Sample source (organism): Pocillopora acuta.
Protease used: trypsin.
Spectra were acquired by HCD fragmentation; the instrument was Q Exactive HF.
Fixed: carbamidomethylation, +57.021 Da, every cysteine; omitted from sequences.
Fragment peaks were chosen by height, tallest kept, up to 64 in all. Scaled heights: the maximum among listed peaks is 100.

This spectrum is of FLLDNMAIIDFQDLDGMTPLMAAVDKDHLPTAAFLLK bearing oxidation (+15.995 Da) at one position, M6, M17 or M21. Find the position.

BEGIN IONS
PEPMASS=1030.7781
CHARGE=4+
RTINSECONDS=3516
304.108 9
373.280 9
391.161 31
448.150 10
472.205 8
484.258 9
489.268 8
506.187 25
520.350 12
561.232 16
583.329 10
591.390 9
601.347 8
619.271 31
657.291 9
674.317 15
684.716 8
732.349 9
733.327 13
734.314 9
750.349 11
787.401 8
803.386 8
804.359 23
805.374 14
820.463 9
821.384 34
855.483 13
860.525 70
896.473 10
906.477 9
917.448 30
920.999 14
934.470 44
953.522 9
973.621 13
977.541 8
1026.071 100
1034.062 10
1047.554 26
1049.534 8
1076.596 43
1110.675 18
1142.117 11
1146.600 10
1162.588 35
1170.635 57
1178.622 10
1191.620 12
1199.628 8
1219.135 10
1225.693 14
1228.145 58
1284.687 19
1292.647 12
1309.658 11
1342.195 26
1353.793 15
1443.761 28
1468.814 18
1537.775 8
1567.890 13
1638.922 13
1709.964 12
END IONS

Judged by b8 at 934.470, y22 2+ at 1170.635 and y23 2+ at 1228.145, the fit is to M6 and not to M17. A fit to y19 2+ at 1026.071, y22 2+ at 1170.635 and y23 2+ at 1228.145 is obtained with M6 and not with M21. The modification is assigned to M6: FLLDNM(ox)AIIDFQDLDGMTPLMAAVDKDHLPTAAFLLK.

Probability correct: 99%
Peak annotations: 373.280 is y3, 391.161 is int DFQ, 448.150 is int DNM(ox)A, 472.205 is int QDLD, 484.258 is int PLMAA, 489.268 is b4, 506.187 is int DFQD, 520.350 is y4, 583.329 is int PLMAAV, 591.390 is y5, 732.349 is b6-H2O, 733.327 is b6-NH3, 750.349 is b6, 803.386 is b7-H2O, 804.359 is b7-NH3, 821.384 is b7, 855.483 is y16 2+, 860.525 is y8, 906.477 is a8, 917.448 is b8-NH3, 920.999 is y17 2+, 934.470 is b8, 973.621 is y9, 977.541 is y18 2+, 1026.071 is y19 2+, 1047.554 is b9, 1076.596 is y20 2+, 1110.675 is y10, 1142.117 is y21 2+, 1162.588 is b10, 1170.635 is y22 2+, 1219.135 is y23-H2O 2+, 1225.693 is y11, 1228.145 is y23 2+, 1284.687 is y24 2+, 1309.658 is b11, 1342.195 is y25 2+, 1353.793 is y12, 1468.814 is y13, 1567.890 is y14, 1638.922 is y15, 1709.964 is y16